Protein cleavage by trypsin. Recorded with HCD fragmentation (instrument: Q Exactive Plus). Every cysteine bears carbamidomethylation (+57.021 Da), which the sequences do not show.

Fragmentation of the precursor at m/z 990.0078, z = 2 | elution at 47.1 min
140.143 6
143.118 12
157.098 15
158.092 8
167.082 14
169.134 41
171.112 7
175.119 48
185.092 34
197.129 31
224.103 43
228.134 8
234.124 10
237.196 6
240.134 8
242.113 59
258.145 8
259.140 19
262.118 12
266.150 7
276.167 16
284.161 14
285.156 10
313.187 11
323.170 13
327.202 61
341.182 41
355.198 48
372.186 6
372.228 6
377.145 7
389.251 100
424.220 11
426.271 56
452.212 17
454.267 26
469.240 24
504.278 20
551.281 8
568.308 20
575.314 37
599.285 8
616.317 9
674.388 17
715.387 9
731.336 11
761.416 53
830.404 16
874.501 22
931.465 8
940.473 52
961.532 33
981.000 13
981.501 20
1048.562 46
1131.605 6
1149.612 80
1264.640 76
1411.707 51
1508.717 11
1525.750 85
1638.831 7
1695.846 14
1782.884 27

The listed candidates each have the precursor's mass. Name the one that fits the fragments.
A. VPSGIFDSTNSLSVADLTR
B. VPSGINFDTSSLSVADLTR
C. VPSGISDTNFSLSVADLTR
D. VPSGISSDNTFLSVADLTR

VPSGINFDTSSLSVADLTR, choice B. Count of matched b and y ions: 18 for A, 24 for B, 18 for C and 17 for D.

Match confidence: almost certain
Explained peaks: internal-GI-CO at 143.118, internal-PS-CO at 157.098, y1-NH3 at 158.092, internal-PS-H2O at 167.082, a2 at 169.134, internal-GI at 171.112, y1 at 175.119, internal-PS at 185.092, b2 at 197.129, internal-PSG-H2O at 224.103, internal-IN at 228.134, internal-NF-CO at 234.124, internal-SGI-H2O at 240.134, internal-PSG at 242.113, internal-SGI at 258.145, y2-NH3 at 259.140, internal-NF at 262.118, b3-H2O at 266.150, y2 at 276.167, b3 at 284.161, internal-GIN at 285.156, a4 at 313.187, b4-H2O at 323.170, b4 at 341.182, internal-PSGI at 355.198, internal-SGIN at 372.186, y3-NH3 at 372.228, internal-NFD at 377.145, y3 at 389.251, a5 at 426.271, b5 at 454.267, internal-PSGIN at 469.240, y4 at 504.278, b6-NH3 at 551.281, b6 at 568.308, y5 at 575.314, y6 at 674.388, y7 at 761.416, b8 at 830.404, y8 at 874.501, y18++ at 940.473, y9 at 961.532, precursor-H2O++ at 981.000, precursor-NH3++ at 981.501, y10 at 1048.562, y11-H2O at 1131.605, y11 at 1149.612, y12 at 1264.640, y13 at 1411.707, y14-NH3 at 1508.717, y14 at 1525.750, y15 at 1638.831, y16 at 1695.846, y17 at 1782.884